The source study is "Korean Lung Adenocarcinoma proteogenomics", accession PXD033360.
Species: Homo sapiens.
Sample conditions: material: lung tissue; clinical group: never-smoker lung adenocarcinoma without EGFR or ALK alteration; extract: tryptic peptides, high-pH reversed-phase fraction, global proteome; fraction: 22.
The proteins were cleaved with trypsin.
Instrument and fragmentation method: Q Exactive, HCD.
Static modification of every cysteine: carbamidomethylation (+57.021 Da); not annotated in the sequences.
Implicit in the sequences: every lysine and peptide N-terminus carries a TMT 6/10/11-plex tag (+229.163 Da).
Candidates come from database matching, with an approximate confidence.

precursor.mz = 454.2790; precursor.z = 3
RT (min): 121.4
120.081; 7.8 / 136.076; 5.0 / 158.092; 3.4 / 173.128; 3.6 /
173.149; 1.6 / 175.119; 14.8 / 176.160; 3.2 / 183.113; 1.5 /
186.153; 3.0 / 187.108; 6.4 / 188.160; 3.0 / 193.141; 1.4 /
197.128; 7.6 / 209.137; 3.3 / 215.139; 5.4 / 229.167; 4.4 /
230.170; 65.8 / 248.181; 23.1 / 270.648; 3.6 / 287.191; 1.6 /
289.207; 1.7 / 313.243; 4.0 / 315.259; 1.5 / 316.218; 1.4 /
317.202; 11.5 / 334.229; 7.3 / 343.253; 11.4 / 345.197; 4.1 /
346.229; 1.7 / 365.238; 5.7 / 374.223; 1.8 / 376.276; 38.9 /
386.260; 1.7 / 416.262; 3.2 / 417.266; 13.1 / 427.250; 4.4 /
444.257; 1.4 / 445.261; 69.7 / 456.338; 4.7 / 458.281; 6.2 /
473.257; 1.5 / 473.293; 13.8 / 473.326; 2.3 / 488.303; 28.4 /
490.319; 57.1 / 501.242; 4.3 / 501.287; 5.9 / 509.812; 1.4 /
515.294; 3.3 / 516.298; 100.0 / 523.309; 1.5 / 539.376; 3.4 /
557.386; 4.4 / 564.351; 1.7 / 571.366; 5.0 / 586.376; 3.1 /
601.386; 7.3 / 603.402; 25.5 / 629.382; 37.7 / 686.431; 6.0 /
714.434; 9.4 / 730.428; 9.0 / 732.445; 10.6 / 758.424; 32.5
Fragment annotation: 230.17 -> intact tag | 289.21 -> a1 | 317.20 -> b1 | 376.28 -> y1 | 417.27 -> a2 | 427.25 -> b2-H2O | 445.26 -> b2 | 473.29 -> y2-NH3 | 488.30 -> a3 | 490.32 -> y2 | 516.30 -> b3 | 586.38 -> y3-NH3 | 601.39 -> a4 | 603.40 -> y3 | 629.38 -> b4 | 714.43 -> y4-H2O | 730.43 -> a5 | 732.45 -> y4 | 758.42 -> b5
Call: SQALELNK (99%)
Error: +1.8 ppm
Matched intensity: 73%
Backbone bonds with an ion: 7 of 7
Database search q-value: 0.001
Organism: Homo sapiens
Precursor neutral mass: 1359.815 Da
Residues whose order the peaks leave open: none